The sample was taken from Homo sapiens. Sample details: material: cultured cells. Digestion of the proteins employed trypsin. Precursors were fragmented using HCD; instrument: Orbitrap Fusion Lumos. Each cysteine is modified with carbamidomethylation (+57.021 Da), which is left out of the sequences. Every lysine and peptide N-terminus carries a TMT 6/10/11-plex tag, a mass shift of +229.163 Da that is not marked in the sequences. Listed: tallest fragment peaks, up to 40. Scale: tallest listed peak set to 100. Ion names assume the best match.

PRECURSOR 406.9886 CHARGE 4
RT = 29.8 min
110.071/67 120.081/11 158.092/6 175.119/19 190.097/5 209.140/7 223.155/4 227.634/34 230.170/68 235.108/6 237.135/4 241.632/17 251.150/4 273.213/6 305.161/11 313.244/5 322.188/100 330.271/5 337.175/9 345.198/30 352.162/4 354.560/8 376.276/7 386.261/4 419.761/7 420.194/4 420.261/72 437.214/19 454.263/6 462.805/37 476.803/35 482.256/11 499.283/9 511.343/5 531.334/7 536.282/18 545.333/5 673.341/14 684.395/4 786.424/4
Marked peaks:
322.19: y2
420.26: b3++
230.17: whole tag
110.07: H immonium
476.80: b4++
345.20: b1
175.12: y1
437.21: y3
536.28: y4
241.63: b2++
673.34: y5
482.26: b2
305.16: y2-NH3
120.08: F immonium
337.18: y5++
209.14: internal HV-CO
454.26: a2
158.09: y1-NH3
545.33: b5++
251.15: internal LH
237.14: internal HV
786.42: y6
352.16: internal HVD
223.16: internal LH-CO
Shortlist:
1) DHKLHVDFR [99%]
Error: +0.1 ppm | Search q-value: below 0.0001 | From protein: Small ribosomal subunit protein mS40 (MRPS18B, Q9Y676) | Location: 110-118 | Taxon: Homo sapiens | Measured neutral mass: 1623.925 Da | Order not shown by the fragments: none